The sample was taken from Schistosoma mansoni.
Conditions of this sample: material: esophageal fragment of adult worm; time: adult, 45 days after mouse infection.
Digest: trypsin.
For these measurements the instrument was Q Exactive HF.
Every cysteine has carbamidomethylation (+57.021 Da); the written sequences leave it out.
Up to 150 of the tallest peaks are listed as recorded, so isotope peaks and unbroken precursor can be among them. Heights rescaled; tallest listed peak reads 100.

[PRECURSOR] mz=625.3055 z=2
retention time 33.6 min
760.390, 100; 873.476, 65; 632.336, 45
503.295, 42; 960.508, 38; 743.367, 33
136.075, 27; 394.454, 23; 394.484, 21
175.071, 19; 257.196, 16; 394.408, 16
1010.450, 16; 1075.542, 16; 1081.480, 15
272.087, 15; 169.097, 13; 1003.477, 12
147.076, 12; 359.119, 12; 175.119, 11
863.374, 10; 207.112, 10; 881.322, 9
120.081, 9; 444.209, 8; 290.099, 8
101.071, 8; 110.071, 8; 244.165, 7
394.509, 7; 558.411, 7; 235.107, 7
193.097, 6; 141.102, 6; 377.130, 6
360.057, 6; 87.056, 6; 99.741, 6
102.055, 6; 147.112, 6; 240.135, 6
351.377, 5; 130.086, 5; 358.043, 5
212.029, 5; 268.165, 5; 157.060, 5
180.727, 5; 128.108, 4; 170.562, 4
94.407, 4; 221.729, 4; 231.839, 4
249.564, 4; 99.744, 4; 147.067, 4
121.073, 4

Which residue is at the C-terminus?
Arginine (R)

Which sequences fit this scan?
SSDSLQESLQR
Estimated probability: 99%
Competing matches: n/a

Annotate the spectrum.
101.071 is immonium Q, 102.055 is immonium E, 147.076 is a2, 157.060 is b2-H2O, 175.071 is b2, 175.119 is y1, 272.087 is b3-H2O, 290.099 is b3, 359.119 is b4-H2O, 377.130 is b4, 444.209 is int(DSLQ), 503.295 is y4, 632.336 is y5, 743.367 is y6-NH3, 760.390 is y6, 873.476 is y7, 960.508 is y8, 1075.542 is y9

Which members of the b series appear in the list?
b2, b3 and b4.